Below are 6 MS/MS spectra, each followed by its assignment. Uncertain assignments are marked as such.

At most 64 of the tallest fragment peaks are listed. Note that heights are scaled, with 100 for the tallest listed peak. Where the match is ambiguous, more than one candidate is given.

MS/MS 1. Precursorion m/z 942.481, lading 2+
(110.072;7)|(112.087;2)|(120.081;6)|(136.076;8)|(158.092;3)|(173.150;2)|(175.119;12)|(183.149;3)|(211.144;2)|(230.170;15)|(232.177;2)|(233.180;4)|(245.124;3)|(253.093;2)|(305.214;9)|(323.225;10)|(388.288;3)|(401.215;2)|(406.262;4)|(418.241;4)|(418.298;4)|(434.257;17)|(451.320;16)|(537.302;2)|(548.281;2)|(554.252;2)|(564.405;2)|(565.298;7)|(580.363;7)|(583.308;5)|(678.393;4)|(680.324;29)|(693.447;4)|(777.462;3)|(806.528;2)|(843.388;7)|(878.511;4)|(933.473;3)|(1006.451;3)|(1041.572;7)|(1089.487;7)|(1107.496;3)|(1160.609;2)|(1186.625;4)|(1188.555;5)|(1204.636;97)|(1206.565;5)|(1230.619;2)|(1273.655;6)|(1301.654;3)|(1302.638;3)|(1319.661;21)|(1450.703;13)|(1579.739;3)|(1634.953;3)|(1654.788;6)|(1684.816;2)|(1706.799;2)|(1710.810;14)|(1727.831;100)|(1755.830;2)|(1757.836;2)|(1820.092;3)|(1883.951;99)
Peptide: [+304.2071]-EMN[+0.9840]YYTVLFGVSR
Confidence: secure
Alternative assignments: n/a
Annotation: 112.087 -> imm R-NH3; 120.081 -> imm F; 136.076 -> imm Y; 158.092 -> y1-NH3; 175.119 -> y1; 245.124 -> y2-NH3; 305.214 -> tag ion; 401.215 -> y4-NH3; 406.262 -> a1; 418.241 -> y4; 434.257 -> b1; 537.302 -> a2; 548.281 -> y5-NH3; 565.298 -> b2; 678.393 -> y6; 680.324 -> b3; 777.462 -> y7; 843.388 -> b4; 878.511 -> y8; 933.473 -> parent-H2O(2+); 1006.451 -> b5; 1041.572 -> y9; 1089.487 -> b6-H2O; 1107.496 -> b6; 1186.625 -> y10-H2O; 1188.555 -> b7-H2O; 1204.636 -> y10; 1206.565 -> b7; 1319.661 -> b8; 1450.703 -> y12; 1883.951 -> parent

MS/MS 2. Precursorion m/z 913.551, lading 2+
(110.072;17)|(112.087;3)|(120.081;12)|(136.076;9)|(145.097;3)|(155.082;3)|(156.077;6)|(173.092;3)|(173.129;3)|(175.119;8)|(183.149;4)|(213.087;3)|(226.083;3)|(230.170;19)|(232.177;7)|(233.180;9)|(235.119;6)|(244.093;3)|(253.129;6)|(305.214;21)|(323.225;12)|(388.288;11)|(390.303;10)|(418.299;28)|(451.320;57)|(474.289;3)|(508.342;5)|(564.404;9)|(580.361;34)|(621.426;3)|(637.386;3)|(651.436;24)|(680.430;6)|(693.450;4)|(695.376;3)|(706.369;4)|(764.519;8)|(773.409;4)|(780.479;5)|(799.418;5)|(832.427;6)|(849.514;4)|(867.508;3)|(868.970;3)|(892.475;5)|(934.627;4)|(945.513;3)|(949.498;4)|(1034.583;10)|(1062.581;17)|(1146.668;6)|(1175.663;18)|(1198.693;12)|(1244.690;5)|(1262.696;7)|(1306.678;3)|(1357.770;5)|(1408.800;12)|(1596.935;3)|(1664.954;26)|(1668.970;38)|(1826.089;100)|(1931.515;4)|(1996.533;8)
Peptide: [+304.2071]-IYVD[-18.0106]DGLISLK[+304.2071]
Confidence: uncertain
Alternative assignments: [+304.2071]-IYVDD[-18.0106]GLISLK[+304.2071], uncertain
Annotation (best match): 136.076 -> imm Y; 305.214 -> tag ion; 390.303 -> a1; 418.299 -> b1; 451.320 -> y1; 564.404 -> y2; 651.436 -> y3; 680.430 -> b3; 764.519 -> y4; 892.475 -> b5; 934.627 -> y6; 949.498 -> b6; 1034.583 -> a7; 1062.581 -> b7; 1146.668 -> y8; 1175.663 -> b8; 1244.690 -> b9-H2O; 1262.696 -> b9; 1357.770 -> b10-H2O; 1408.800 -> y10; 1826.089 -> parent

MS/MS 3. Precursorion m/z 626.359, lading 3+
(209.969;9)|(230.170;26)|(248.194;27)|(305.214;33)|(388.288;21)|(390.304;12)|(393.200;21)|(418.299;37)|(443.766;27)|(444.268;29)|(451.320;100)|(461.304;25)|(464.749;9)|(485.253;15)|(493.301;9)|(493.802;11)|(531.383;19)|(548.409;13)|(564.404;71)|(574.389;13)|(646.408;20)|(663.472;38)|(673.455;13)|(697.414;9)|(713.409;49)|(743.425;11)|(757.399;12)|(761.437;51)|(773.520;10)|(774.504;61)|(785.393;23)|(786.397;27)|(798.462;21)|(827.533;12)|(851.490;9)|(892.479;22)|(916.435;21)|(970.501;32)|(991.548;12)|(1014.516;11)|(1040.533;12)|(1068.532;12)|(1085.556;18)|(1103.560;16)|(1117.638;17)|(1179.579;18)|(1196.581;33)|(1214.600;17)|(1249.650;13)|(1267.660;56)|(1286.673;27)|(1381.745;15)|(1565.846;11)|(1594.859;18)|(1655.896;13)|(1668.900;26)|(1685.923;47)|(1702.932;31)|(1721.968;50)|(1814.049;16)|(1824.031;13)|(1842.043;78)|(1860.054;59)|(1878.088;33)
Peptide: no peptide assigned

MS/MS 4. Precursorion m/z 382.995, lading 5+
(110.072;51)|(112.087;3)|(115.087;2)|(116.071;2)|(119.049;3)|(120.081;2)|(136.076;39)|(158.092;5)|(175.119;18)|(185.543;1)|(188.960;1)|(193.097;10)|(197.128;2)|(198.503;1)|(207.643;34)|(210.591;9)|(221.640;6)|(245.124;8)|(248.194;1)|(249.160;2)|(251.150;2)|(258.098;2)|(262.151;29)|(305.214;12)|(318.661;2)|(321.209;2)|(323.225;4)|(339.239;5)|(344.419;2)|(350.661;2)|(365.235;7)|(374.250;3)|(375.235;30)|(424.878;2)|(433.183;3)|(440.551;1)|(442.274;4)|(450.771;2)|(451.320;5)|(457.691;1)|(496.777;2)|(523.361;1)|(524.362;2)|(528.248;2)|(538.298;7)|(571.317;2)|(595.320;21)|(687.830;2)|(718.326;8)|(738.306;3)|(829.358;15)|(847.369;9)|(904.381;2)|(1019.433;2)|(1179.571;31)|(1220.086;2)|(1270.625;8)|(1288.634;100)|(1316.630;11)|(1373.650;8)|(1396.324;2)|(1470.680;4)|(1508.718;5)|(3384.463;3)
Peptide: [+304.2071]-HEERPD[-18.0106]EHGYISR
Confidence: uncertain
Alternative assignments: [+304.2071]-HEERPDE[-18.0106]HGYISR, outside chance
Annotation (best match): 110.072 -> imm H; 112.087 -> imm R-NH3; 136.076 -> imm Y; 158.092 -> y1-NH3; 175.119 -> y1; 221.640 -> b1(2+); 245.124 -> y2-NH3; 262.151 -> y2; 305.214 -> tag ion; 375.235 -> y3; 442.274 -> b1; 528.248 -> y9(2+); 538.298 -> y4; 571.317 -> b2; 595.320 -> y5; 1179.571 -> b7; 1288.634 -> a8; 1316.630 -> b8; 1373.650 -> b9

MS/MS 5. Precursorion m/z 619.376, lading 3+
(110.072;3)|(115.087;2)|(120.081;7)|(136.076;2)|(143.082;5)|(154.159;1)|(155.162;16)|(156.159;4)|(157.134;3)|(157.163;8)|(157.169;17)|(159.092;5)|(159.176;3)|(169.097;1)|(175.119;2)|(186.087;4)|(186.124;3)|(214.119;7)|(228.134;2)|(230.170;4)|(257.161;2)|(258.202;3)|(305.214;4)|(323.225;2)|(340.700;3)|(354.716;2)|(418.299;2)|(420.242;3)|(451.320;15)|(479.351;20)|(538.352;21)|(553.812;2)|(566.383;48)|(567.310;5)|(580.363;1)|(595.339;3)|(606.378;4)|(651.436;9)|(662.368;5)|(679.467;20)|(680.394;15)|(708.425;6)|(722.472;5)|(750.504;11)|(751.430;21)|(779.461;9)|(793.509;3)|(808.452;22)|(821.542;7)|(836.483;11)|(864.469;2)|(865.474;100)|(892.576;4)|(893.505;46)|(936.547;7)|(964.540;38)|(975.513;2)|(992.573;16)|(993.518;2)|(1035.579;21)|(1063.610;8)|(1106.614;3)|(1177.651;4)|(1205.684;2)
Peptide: no reliable match

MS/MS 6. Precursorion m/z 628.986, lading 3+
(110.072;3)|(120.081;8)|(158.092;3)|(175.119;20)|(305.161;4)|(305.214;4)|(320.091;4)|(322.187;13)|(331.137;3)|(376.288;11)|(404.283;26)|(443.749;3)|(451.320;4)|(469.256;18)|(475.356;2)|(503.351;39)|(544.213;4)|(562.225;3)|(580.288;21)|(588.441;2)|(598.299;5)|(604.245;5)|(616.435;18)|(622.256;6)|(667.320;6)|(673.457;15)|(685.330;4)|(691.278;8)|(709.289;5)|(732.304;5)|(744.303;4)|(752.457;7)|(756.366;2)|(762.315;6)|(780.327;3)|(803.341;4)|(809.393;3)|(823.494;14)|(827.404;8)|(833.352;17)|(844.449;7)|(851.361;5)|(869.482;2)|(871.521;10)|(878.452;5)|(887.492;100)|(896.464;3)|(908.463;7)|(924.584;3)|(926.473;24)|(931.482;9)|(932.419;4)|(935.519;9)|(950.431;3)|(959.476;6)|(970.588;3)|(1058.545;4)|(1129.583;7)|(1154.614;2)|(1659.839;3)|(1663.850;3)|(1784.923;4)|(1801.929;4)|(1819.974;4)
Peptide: [+304.2071]-VVIGM[+15.9949]DVAASEFFR + an aluminium ion in place of three protons (+23.958 Da) (site open)
Confidence: probable
Alternative assignments: n/a
Annotation: 120.081 -> imm F; 158.092 -> y1-NH3; 175.119 -> y1; 305.161 -> y2-NH3; 305.214 -> tag ion; 322.187 -> y2; 376.288 -> a1; 404.283 -> b1; 469.256 -> y3; 475.356 -> a2; 503.351 -> b2; 580.288 -> y4-H2O; 588.441 -> a3; 598.299 -> y4; 616.435 -> b3; 667.320 -> y5-H2O; 673.457 -> b4; 685.330 -> y5; 756.366 -> y6; 809.393 -> y7-H2O; 827.404 -> y7; 908.463 -> y8-H2O; 926.473 -> y8; 931.482 -> a6; 959.476 -> b6; 1058.545 -> b7; 1129.583 -> b8

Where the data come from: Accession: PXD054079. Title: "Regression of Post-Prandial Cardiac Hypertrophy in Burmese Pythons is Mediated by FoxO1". This sample is of Python bivittatus origin. The enzyme used for digestion was trypsin. For these measurements the instrument was Q Exactive HF-X. The software merged each recognised isotope cluster into one peak at charge 1.